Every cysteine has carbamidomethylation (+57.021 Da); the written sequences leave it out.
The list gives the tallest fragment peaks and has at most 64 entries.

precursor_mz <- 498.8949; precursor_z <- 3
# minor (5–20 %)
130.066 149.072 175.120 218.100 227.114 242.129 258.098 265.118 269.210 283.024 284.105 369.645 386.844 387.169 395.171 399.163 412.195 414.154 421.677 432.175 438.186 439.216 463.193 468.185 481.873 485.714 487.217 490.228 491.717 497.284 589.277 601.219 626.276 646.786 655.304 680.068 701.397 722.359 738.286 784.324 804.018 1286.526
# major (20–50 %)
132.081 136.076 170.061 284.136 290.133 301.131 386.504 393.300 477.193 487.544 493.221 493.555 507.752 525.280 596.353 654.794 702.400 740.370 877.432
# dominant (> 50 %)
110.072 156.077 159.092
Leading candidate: WMYHHSQLQGAH - 99%
Modifications: none
Chemical formula: C67H91N21O17S
Calculated mass: 1493.6623 Da
Explained intensity: 62%
Cleavages seen: 11 of 11
Neutral mass: 1493.663 Da
Fragment matches:
m/z 156.077: y1
m/z 159.092: imm. W
m/z 110.072: imm. H
m/z 493.555: prec-NH3+++ M+1
m/z 877.432: y8
m/z 136.076: imm. Y
m/z 493.221: prec-NH3+++
m/z 284.136: y3
m/z 301.131: internal YH
m/z 477.193: b7-NH3++
m/z 654.794: y11++
m/z 525.280: y5
m/z 290.133: a2
m/z 507.752: y9++
m/z 740.370: y7
m/z 439.216: y8++
m/z 421.677: b6++
m/z 626.276: b10-NH3++
m/z 589.277: y10++
m/z 395.171: y4-NH3
m/z 412.195: y4
m/z 722.359: y7-H2O
m/z 438.186: internal YHH
m/z 227.114: y2

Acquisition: The sample comes from Homo sapiens. Precursor fragmentation: HCD.